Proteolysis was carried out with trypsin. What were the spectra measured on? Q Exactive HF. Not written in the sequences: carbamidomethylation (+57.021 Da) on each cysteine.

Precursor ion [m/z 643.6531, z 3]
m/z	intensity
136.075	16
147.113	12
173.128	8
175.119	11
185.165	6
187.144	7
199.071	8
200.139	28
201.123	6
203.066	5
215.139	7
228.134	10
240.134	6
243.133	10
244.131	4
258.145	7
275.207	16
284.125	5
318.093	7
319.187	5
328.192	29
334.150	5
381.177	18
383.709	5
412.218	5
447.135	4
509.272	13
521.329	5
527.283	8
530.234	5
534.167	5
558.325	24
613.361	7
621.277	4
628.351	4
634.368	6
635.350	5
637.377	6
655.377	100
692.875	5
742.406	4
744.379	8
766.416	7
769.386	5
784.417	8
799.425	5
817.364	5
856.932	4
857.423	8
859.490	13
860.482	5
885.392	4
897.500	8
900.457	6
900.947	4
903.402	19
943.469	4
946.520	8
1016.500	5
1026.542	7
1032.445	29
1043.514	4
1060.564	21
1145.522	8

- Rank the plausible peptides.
  1. (ac)-SSDDSQKLELEPPADKK	0.99

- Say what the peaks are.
  147.113 [y1], 199.071 [b2-H2O], 203.066 [int(SD)], 215.139 [int(LE-CO)], 243.133 [int(LE)], 275.207 [y2], 284.125 [int(PAD)], 318.093 [int(SDD)], 319.187 [y6-H2O(2+)], 328.192 [y6(2+)], 381.177 [int(PPAD)], 383.709 [y7-H2O(2+)], 412.218 [int(PADK)], 447.135 [b4], 509.272 [int(PPADK)], 534.167 [b5], 558.325 [y5], 634.368 [y11(2+)], 655.377 [y6], 766.416 [y7-H2O], 784.417 [y7], 799.425 [y14(2+)], 856.932 [y15(2+)], 885.392 [b8-H2O], 897.500 [y8], 900.457 [y16(2+)], 903.402 [b8], 1026.542 [y9], 1032.445 [b9], 1145.522 [b10]

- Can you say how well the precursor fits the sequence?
  The mass error is 0.0 ppm, as the calculated m/z is 643.6531.

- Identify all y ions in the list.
  y1, y2, y5, y6, y7, y8, y9, y11, y14, y15 and y16.

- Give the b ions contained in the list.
  b4, b5, b8, b9 and b10.